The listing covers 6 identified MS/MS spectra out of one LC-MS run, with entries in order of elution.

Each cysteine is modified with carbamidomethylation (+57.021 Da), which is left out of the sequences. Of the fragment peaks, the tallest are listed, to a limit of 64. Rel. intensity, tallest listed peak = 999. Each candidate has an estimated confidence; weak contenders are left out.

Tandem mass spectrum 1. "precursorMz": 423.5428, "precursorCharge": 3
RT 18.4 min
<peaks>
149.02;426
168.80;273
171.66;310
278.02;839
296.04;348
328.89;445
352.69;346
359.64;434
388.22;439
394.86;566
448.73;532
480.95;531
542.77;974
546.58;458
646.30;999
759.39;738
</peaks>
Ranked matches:
1. SPSTHIGHNYR	fairly confident
Theoretical neutral mass: 1267.6058 Da | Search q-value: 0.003
Peak labels:
* 646.30 = y5+
* 759.39 = y6+
* 448.73 = y7++
* 542.77 = y9++

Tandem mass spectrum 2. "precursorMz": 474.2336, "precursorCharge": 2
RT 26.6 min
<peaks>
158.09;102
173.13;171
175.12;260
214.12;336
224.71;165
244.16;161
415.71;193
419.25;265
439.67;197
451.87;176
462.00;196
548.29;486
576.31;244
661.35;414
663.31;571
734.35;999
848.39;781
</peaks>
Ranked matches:
1. VNADEMIR	confident
Theoretical neutral mass: 946.4542 Da | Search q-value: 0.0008
Peak labels:
* 175.12 = y1+
* 419.25 = y3+
* 548.29 = y4+
* 663.31 = y5+
* 734.35 = y6+
* 848.39 = y7+
* 214.12 = b2+
* 158.09 = y1-NH3+

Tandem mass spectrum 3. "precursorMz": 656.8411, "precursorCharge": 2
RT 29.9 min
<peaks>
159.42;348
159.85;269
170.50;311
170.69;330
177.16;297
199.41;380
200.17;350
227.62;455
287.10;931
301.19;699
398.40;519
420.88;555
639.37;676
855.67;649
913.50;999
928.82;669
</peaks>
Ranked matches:
1. GNDITPVVDTPGK	fairly confident
Theoretical neutral mass: 1311.6670 Da | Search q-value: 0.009
Peak labels:
* 301.19 = y3+
* 913.50 = y9+
* 287.10 = b3+

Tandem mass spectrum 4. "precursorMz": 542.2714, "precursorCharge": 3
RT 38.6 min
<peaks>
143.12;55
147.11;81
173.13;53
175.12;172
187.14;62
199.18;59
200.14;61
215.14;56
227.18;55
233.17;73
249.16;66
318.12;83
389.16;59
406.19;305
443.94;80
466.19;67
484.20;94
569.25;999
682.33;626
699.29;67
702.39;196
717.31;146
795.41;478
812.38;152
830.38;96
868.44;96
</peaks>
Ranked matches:
1. EDKEQSILLYACR	confident
Theoretical neutral mass: 1623.7927 Da | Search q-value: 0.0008
Peak labels:
* 175.12 = y1+
* 406.19 = y3+
* 569.25 = y4+
* 682.33 = y5+
* 795.41 = y6+
* 717.31 = b6+
* 830.38 = b7+
* 318.12 = y2-NH3+
* 389.16 = y3-NH3+
* 484.20 = b4-H2O+
* 699.29 = b6-H2O+
* 812.38 = b7-H2O+
* 199.18 = int IL-CO
* 227.18 = int IL

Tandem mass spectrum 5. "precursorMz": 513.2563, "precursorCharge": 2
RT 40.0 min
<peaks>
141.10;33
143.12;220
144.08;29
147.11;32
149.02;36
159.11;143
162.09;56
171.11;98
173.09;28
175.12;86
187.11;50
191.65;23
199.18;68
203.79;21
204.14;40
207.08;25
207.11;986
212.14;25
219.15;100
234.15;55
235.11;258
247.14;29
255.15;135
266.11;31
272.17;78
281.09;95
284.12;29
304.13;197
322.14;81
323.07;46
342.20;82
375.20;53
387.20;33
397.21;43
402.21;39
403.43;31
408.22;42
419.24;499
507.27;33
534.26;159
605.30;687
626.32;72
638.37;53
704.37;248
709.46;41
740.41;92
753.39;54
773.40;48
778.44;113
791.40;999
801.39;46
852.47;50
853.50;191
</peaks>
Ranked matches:
1. SFSVADFPR	confident
Theoretical neutral mass: 1024.4978 Da | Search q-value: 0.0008
Peak labels:
* 175.12 = y1+
* 272.17 = y2+
* 419.24 = y3+
* 534.26 = y4+
* 605.30 = y5+
* 704.37 = y6+
* 791.40 = y7+
* 235.11 = b2+
* 322.14 = b3+
* 255.15 = y2-NH3+
* 402.21 = y3-NH3+
* 773.40 = y7-H2O+
* 387.20 = y7-H2O++
* 304.13 = b3-H2O+
* 207.11 = a2+
* 143.12 = int VA-CO
* 159.11 = int SV-CO
* 171.11 = int VA
* 187.11 = int SV

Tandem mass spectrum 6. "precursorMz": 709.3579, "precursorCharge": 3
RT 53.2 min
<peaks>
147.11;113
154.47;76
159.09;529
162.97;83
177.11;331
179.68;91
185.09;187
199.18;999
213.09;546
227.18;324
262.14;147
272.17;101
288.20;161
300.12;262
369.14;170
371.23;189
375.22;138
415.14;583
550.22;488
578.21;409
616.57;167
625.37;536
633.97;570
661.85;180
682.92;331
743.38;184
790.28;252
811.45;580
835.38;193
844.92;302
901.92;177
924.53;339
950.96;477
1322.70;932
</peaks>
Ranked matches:
1. ILPDSDYPDWLWHLLDK	confident
Theoretical neutral mass: 2125.0520 Da | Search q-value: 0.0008
Peak labels:
* 147.11 = y1+
* 262.14 = y2+
* 375.22 = y3+
* 625.37 = y5+
* 811.45 = y6+
* 924.53 = y7+
* 1322.70 = y10+
* 661.85 = y10++
* 743.38 = y11++
* 901.92 = y14++
* 633.97 = y15+++
* 227.18 = b2+
* 199.18 = a2+
* 185.09 = int PD-CO
* 213.09 = int PD
* 300.12 = int PDS
* 415.14 = int PDSD
* 578.21 = int PDSDY
* 159.09 = Imm-W

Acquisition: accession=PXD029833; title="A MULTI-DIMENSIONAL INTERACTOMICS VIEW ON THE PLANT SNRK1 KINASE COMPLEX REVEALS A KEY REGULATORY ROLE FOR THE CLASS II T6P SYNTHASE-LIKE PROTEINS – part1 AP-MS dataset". The sample was sourced from Arabidopsis thaliana. The digest was prepared with trypsin.